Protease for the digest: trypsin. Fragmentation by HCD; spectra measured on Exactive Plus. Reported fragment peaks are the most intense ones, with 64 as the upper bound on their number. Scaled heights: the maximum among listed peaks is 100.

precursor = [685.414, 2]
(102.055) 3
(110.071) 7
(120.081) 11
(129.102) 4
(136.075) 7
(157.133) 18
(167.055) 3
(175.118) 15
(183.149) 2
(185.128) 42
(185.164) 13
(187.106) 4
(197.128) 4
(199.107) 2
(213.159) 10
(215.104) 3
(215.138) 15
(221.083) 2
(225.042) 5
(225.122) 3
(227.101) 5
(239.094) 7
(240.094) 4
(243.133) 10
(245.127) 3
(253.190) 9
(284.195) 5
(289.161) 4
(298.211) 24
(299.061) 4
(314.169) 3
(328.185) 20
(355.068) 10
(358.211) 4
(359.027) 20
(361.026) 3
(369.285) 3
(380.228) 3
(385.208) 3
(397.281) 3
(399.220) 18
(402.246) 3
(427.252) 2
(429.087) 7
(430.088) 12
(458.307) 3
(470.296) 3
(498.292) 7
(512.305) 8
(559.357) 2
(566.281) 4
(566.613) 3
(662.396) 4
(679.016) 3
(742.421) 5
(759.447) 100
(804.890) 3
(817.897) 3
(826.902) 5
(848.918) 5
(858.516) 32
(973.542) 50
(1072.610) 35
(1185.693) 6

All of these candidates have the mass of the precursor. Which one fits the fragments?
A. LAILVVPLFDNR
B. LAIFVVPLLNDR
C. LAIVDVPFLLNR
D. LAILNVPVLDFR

Best fit: C
For the b and y ions, the match counts are 6 for A, 5 for B, 14 for C and 5 for D.

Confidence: confident, 99%
Explained peaks:
* 175.12 = y1+ +R
* 289.16 = y2+ +N
* 402.25 = y3+ +L
* 662.40 = y5+ +FL
* 759.45 = y6+ +P
* 380.23 = y6++
* 858.52 = y7+ +V
* 973.54 = y8+ +D
* 1072.61 = y9+ +V
* 1185.69 = y10+ +I
* 185.13 = b2+ +LA
* 298.21 = b3+ +I
* 397.28 = b4+ +V
* 512.31 = b5+ +D
* 742.42 = y6-NH3+
* 157.13 = a2+
* 369.29 = a4+
* 185.16 = internal IV-CO
* 187.11 = internal VD-CO
* 197.13 = internal VP
* 213.16 = internal IV
* 215.10 = internal VD
* 245.13 = internal PF
* 284.20 = internal AIV
* 314.17 = internal VDV
* 328.19 = internal IVD
* 358.21 = internal PFL
* 399.22 = internal AIVD
* 427.25 = internal IVDV
* 120.08 = immonium F